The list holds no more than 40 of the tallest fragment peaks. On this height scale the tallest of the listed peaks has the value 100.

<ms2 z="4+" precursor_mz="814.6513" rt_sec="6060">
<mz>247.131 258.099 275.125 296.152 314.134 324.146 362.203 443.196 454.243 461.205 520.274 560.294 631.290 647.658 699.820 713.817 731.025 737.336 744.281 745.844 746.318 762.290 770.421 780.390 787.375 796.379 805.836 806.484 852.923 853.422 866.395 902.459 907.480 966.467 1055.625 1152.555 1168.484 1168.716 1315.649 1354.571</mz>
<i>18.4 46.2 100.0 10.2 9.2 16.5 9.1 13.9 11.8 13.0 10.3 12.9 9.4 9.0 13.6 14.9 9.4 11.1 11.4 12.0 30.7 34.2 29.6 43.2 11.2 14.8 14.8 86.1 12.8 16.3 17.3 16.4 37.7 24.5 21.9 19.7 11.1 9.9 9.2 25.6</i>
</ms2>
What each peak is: y3+ +SQK = 362.203, y5+ +SA = 520.274, y7+ +PY = 780.390, y8+ +W = 966.467, y10+ +SV = 1152.555, y11+ +Y = 1315.649, b6+ = 770.421, b7+ +H = 907.480, b7++ = 454.243, b13++ = 796.379, b14++ +L = 852.923, b15++ +V = 902.459, b16+++ +H = 647.658, b18+++ +YS = 731.025, b12-NH3++ = 737.336, b13-H2O++ = 787.375, b14++ 13C = 853.422
Top candidate: [+27.9949]-FRVEPLHPDQDQTLVHYSVWPYSASQK, toss-up

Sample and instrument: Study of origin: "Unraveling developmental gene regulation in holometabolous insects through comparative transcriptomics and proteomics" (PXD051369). The sample comes from Bombyx mori. Sample details: material: whole animal; time: egg, freshly laid (white); stage: egg. The proteins were cleaved with trypsin. Setup: Orbitrap Exploris 480, HCD.